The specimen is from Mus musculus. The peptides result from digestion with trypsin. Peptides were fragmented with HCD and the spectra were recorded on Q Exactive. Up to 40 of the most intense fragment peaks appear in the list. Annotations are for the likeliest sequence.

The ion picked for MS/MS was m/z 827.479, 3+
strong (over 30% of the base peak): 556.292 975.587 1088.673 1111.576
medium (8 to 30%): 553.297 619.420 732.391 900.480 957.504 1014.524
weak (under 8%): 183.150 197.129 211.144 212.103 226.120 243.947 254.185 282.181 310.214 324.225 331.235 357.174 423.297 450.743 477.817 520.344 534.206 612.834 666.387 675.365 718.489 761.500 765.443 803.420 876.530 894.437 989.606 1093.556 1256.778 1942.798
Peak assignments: {"331.235": "y_3+ +LAK", "675.365": "y_7+", "732.391": "y_8+ +G", "803.420": "y_9+ +A", "900.480": "y_10+ +P", "450.743": "y_10++", "957.504": "y_11+ +G", "1014.524": "y_12+ +G", "1111.576": "y_13+ +P", "556.292": "y_13++", "612.834": "y_14++ +L", "197.129": "b_2+ +VP", "310.214": "b_3+ +L", "423.297": "b_4+ +L", "619.420": "b_6+ +PV", "718.489": "b_7+ +V", "975.587": "b_10+ +AAD", "1088.673": "b_11+ +L", "1093.556": "y_13-H2O+", "183.150": "int. PL-CO", "211.144": "int. PL", "212.103": "int. PGG", "226.120": "int. GPA", "282.181": "int. LPA", "553.297": "int. PVVAAD"}
Peptide call: VPLLPVVAADLPALPGGPAGGTGELAK (secure)
PTMs: none; Chemical formula: C114H190N28O33; Cleavages seen: 16 of 26; Source protein: Endonuclease G, mitochondrial (Endog, O08600); Observed mass: 2479.415 Da; Order not shown by the fragments: V1-P2, P5-V6, A8-D10, P12-A13, G21-E24, L25-K27